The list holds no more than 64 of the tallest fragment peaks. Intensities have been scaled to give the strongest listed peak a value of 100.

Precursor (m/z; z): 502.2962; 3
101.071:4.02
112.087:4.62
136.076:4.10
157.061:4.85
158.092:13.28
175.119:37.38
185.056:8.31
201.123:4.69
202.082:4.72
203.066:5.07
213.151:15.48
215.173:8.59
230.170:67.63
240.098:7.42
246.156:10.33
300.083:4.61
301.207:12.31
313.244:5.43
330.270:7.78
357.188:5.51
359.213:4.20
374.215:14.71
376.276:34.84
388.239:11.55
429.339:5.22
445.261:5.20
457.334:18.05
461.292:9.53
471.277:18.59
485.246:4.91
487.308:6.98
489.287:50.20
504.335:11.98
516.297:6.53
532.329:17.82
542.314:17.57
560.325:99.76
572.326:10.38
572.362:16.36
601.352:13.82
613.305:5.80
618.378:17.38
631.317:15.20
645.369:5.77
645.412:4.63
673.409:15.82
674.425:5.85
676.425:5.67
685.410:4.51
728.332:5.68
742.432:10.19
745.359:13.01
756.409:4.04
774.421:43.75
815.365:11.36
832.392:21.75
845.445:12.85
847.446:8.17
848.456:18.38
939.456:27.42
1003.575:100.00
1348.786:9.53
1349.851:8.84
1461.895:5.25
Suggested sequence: K(+229.16)VDSDLNQK(+229.16) 0.90; or (+229.16)-KVDSDLNQK(+229.16) 0.05
Formula: C59[13C]8H115N15[15N]2O21
Error: +0.3 ppm
Bonds covered: 6 of 8
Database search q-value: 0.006
Protein match: Periplakin (PPL, O60437)
Taxon: Homo sapiens
Residues whose order the peaks leave open: K1-V2, S4-D5
Peak assignments (best match):
101.071:4.02 imm Q
112.087:4.62 ?
136.076:4.10 ?
157.061:4.85 ?
158.092:13.28 ?
175.119:37.38 ?
185.056:8.31 ?
201.123:4.69 ?
202.082:4.72 ?
203.066:5.07 ?
213.151:15.48 ?
215.173:8.59 ?
230.170:67.63 tag ion
240.098:7.42 ?
246.156:10.33 ?
300.083:4.61 ?
301.207:12.31 ?
313.244:5.43 ?
330.270:7.78 a1
357.188:5.51 ?
359.213:4.20 ?
374.215:14.71 ?
376.276:34.84 y1
388.239:11.55 ?
429.339:5.22 a2
445.261:5.20 ?
457.334:18.05 b2
461.292:9.53 ?
471.277:18.59 ?
485.246:4.91 ?
487.308:6.98 y2-NH3
489.287:50.20 ?
504.335:11.98 y2
516.297:6.53 ?
532.329:17.82 ?
542.314:17.57 ?
560.325:99.76 ?
572.326:10.38 ?
572.362:16.36 b3
601.352:13.82 y3-NH3
613.305:5.80 ?
618.378:17.38 y3
631.317:15.20 ?
645.369:5.77 ?
645.412:4.63 ?
673.409:15.82 ?
674.425:5.85 ?
676.425:5.67 ?
685.410:4.51 ?
728.332:5.68 ?
742.432:10.19 ?
745.359:13.01 ?
756.409:4.04 b5-H2O
774.421:43.75 b5
815.365:11.36 ?
832.392:21.75 ?
845.445:12.85 ?
847.446:8.17 ?
848.456:18.38 ?
939.456:27.42 ?
1003.575:100.00 ?
1348.786:9.53 ?
1349.851:8.84 ?
1461.895:5.25 ?

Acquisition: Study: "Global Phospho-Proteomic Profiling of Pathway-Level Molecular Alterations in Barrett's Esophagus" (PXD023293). Sample species: Homo sapiens. Digestion enzyme: trypsin. The instrument was Q Exactive HF-X. Fragment m/z values are singly charged equivalents where a charge could be assigned, and as recorded otherwise.